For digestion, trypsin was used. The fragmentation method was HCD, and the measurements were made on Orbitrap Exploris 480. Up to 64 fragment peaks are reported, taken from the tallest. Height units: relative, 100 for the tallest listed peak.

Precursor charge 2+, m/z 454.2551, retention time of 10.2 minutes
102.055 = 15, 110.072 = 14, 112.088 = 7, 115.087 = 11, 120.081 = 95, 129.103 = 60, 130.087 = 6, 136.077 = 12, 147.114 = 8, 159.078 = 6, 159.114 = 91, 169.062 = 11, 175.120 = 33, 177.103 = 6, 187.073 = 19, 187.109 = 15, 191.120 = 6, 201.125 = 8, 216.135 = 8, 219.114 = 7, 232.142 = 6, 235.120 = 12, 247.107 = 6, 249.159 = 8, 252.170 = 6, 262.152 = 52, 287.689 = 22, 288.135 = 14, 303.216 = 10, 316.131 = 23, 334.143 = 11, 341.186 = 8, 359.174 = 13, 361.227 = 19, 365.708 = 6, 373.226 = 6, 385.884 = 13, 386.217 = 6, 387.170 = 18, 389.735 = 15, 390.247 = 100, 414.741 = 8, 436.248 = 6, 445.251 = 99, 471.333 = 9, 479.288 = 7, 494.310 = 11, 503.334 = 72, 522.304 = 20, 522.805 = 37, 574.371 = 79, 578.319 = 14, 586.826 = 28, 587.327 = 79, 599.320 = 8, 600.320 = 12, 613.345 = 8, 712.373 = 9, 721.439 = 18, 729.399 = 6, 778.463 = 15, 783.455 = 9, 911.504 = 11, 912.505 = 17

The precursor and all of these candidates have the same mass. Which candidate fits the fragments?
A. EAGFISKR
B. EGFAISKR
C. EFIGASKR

Option B.

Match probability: 99%
Fragment ions:
mz,ion
102.055,a1
112.088,R-NH3 immonium
120.081,F immonium
159.078,a2
169.062,b2-H2O
175.120,y1
187.073,b2
191.120,internal FA-CO
201.125,internal IS
216.135,internal SK
219.114,internal FA
252.170,y4(2+)
287.689,y5(2+)
303.216,y2
316.131,b3-H2O
334.143,b3
361.227,y6(2+)
373.226,y3-NH3
387.170,b4-H2O
389.735,y7(2+)
390.247,y3
445.251,precursor-H2O(2+)
503.334,y4
574.371,y5
721.439,y6
778.463,y7